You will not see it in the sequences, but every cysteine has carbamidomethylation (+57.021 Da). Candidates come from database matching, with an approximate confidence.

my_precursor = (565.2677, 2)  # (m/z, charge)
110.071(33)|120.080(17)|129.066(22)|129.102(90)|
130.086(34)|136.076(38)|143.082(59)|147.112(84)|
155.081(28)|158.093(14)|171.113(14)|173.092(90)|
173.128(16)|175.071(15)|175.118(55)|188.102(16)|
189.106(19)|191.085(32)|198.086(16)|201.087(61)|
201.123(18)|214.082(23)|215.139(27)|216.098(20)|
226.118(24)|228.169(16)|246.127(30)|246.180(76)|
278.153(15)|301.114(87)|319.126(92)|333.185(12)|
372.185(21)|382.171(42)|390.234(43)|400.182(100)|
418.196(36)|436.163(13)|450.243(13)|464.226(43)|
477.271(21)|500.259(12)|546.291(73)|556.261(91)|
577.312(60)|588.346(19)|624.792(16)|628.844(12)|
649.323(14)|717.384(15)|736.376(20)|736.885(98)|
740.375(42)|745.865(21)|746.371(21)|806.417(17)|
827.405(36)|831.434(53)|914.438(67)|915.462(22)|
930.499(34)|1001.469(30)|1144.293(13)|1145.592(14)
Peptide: QSSSYLMSAR, 0.99
Formula: C46H76N14O17S
Matched intensity: 23%
Backbone bonds with an ion: 8 of 9
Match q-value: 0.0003
Cleavage: one end was not made by the enzyme
Interpreted peaks:
- 175.12: y1+
- 333.19: y3+
- 464.23: y4+
- 577.31: y5+
- 740.38: y6+
- 827.41: y7+
- 914.44: y8+
- 1001.47: y9+
- 216.10: b2+
- 158.09: y1-NH3+
- 198.09: b2-H2O+
- 188.10: a2+
- 556.26: precursor-H2O++
- 136.08: imm. Y

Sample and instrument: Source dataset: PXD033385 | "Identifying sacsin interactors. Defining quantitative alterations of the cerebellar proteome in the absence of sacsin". The study's record names Homo sapiens and Mus musculus. Sample details: strain: C57BL/6; material: cerebellum; genotype: Sacs knockout; extract: whole tissue lysate (8 M urea); method: Orbitrap Exploris 480. The digest was prepared with trypsin. Peptides were fragmented with HCD.